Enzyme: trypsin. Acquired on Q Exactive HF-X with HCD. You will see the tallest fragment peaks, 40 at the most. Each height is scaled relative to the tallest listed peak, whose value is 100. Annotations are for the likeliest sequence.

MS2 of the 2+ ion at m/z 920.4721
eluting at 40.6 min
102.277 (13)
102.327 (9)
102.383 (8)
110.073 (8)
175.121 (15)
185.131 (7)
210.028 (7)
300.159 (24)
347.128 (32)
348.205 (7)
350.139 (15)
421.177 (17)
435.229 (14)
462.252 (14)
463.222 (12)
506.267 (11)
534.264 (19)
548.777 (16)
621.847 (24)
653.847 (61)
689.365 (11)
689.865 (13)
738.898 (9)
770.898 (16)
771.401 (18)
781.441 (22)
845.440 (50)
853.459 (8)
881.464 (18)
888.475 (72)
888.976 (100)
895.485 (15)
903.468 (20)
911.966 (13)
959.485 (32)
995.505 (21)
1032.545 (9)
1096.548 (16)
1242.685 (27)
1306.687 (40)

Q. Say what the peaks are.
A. {"110.073": "imm H", "175.121": "y1+", "185.131": "b2+", "300.159": "b3+", "348.205": "int(PLH)", "350.139": "int(ADY)", "421.177": "int(ADYA)", "435.229": "a4+", "462.252": "int(PLHN)", "463.222": "b4+", "506.267": "a5+", "534.264": "b5+", "548.777": "y10++", "621.847": "y12-CH4SO++", "653.847": "y12++", "689.365": "y13++", "689.865": "y13++ M+1", "738.898": "y14-CH4SO++", "770.898": "y14++", "771.401": "y14++ M+1", "781.441": "y8-CH4SO+", "845.440": "y8+", "881.464": "b8+", "888.475": "prec-CH4SO++", "888.976": "prec-CH4SO++ M+1", "895.485": "y9-CH4SO+", "911.966": "prec-NH3++", "959.485": "y9+", "995.505": "b9+", "1032.545": "y10-CH4SO+", "1096.548": "y10+", "1242.685": "y12-CH4SO+", "1306.687": "y12+"}

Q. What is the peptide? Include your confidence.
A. LADYAPLHNPANAM[Oxidation]GIR 0.99

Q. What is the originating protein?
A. Acetate kinase (ackA, A0AB35FXS6, Leuconostoc gelidum), residues 137 to 153 (other genes whose proteins hold it: 1).

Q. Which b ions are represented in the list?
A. b2, b3, b4, b5, b8 and b9.

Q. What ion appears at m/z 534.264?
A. Assignment for m/z 534.264: b5+, i.e. the first 5 residues (LADYA), charge 1+.

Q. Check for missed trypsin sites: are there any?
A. None were missed.